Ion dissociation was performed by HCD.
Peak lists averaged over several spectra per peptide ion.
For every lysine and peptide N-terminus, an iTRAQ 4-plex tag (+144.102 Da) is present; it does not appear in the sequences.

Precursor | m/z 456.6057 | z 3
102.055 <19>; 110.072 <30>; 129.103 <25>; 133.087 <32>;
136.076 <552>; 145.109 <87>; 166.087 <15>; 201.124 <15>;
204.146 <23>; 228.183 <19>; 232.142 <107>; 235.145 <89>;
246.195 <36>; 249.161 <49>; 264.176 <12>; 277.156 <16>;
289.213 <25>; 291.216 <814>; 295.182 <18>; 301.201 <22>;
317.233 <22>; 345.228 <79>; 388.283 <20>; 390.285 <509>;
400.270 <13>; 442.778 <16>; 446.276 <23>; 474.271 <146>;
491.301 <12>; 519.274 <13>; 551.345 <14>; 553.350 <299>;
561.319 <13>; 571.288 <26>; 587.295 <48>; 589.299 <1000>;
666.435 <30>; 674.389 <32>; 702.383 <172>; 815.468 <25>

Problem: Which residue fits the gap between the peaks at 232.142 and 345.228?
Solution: With a residue mass of 113.084, leucine or isoleucine (L/I) matches the gap of 113.086.

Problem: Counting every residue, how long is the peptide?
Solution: It contains 9 residues.

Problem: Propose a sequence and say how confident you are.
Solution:
1) SLEDILYVK (99%)

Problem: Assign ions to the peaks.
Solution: imm E (102.055), imm Y (136.076), tag ion (145.109), a1 (204.146), b1 (232.142), int(LY-CO) (249.161), int(LY) (277.156), y1 (291.216), a2 (317.233), b2 (345.228), y2 (390.285), a3 (446.276), b3 (474.271), y3 (553.350), b4-H2O (571.288), b4 (589.299), y4 (666.435), a5 (674.389), b5 (702.383), b6 (815.468)

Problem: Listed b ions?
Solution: b1, b2, b3, b4, b5 and b6.

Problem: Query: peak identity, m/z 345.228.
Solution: m/z 345.228: b2, the first 2 residues (SL), charge 1+.

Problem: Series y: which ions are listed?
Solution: y1, y2, y3 and y4.